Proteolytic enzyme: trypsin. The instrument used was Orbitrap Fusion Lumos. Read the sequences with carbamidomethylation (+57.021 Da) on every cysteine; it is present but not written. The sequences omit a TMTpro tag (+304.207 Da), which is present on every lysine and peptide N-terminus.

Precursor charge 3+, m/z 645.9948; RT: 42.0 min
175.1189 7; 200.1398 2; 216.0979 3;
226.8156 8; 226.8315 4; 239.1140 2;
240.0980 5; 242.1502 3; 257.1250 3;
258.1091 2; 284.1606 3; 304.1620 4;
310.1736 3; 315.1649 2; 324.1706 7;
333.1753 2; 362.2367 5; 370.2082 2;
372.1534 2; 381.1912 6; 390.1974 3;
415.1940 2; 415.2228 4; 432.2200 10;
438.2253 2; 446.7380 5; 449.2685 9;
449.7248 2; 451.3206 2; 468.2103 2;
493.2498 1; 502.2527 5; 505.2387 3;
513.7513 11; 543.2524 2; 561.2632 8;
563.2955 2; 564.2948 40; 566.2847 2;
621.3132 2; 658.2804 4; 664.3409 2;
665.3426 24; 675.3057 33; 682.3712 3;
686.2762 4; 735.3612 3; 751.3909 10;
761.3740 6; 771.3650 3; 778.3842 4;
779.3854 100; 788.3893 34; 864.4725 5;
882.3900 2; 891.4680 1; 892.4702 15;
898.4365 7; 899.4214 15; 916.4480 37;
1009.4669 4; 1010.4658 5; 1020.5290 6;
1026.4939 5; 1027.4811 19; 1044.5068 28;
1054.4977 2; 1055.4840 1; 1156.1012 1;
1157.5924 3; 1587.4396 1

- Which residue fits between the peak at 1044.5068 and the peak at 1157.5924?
  Difference 113.0856, in line with leucine or isoleucine (L/I) (residue mass 113.0841).

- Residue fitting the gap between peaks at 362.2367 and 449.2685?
  Observed 87.0318, residue mass 87.0320, matched to serine (S).

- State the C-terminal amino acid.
  R (arginine).

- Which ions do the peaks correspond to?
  {"175.1189": "y1", "216.0979": "TN internal", "240.0980": "EQ-18 internal", "242.1502": "IQ internal", "257.1250": "QQ internal", "258.1091": "EQ internal", "304.1620": "y2", "362.2367": "b1", "370.2082": "IQQ internal", "372.1534": "NEQ internal", "415.1940": "y3-17", "432.2200": "y3", "449.2685": "b2", "449.7248": "y7-18^2", "513.7513": "y8-18^2", "543.2524": "y4-18", "561.2632": "y4", "564.2948": "b3", "658.2804": "y5-17", "665.3426": "b4", "675.3057": "y5", "751.3909": "a5", "761.3740": "b5-18", "771.3650": "y6-17", "779.3854": "b5", "788.3893": "y6", "864.4725": "a6", "892.4702": "b6", "898.4365": "y7-18", "899.4214": "y7-17", "916.4480": "y7", "1020.5290": "b7", "1026.4939": "y8-18", "1027.4811": "y8-17", "1044.5068": "y8", "1157.5924": "y9"}

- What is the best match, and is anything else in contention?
  GSDTNIQQLNEQER (99%)

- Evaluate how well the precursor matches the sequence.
  Against the calculated m/z of 645.9946, the error is +0.4 ppm.

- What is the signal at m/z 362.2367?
  What appears at m/z 362.2367 is b1, namely the first residue (G), charge 1+.

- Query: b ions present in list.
  b1, b2, b3, b4, b5, b6 and b7.

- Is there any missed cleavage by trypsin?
  None were missed.